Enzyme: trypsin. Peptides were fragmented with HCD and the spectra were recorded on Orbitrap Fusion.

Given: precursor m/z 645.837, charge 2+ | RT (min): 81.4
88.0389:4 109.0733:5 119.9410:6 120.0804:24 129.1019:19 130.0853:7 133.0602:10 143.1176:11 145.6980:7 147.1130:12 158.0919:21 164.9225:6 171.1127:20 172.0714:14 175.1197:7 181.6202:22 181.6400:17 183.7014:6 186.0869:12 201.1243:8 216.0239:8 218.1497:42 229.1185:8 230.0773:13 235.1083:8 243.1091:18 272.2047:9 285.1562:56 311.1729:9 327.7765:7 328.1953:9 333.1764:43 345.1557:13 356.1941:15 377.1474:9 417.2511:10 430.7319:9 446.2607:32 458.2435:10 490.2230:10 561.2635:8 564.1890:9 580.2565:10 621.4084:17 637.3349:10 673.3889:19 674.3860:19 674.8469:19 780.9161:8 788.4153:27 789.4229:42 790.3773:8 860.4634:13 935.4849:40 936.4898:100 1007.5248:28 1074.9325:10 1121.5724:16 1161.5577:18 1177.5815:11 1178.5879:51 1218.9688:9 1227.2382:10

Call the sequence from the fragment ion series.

Since the precursor at m/z 645.837 has charge 2+, its neutral mass is 1289.659 Da.

Series: y; read from: C-terminus; start: water plus a proton (19.018):
y1 147.1130: +128.0952 = K
y2 218.1497: +71.0367 = A
y3 333.1764: +115.0267 = D
y4 446.2607: +113.0843 = L/I
y6 673.3889: +227.1282 = a gap, perhaps A + R, or L/I + N, or Q + V
y7 788.4153: +115.0264 = D
y8 935.4849: +147.0696 = F
y ion 1177.5815: +242.0966 = a gap, perhaps N + Q
Whole peptide (MH+) minus the last y ion: 113.09 = L/I

From the N-terminus, the b series, with one proton (1.007) as its origin:
b2 171.1127: +170.1054 = a gap, perhaps A + V, or G + L/I
b3 285.1562: +114.0435 = N
b4 356.1941: +71.0379 = A

Joining the ladders at b 171.1127 and y 1177.5815: 57.02 = G

Reading, N- to C-terminus: LGNAFD{227.1282}LDAK (unresolved stretches are given as masses). Mass does not tell L from I, so L stands for either.

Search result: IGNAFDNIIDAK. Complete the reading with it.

- NI: calculated 227.127, observed 227.1282
Peptide mass: 1289.662 Da (calculated).

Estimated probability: 99%
Fragment annotation:
285.16,b_3
333.18,y_3
218.15,y_2
935.48,y_8
446.26,y_4
788.42,y_7
120.08,imm(F)
171.11,b_2
129.10,y_1-H2O
673.39,y_6
243.11,int. GNA
356.19,b_4
147.11,y_1
1177.58,y_11
143.12,a_2
328.20,y_6-H2O++
377.15,int. FDN
201.12,y_2-NH3
130.09,y_1-NH3
88.04,imm(D)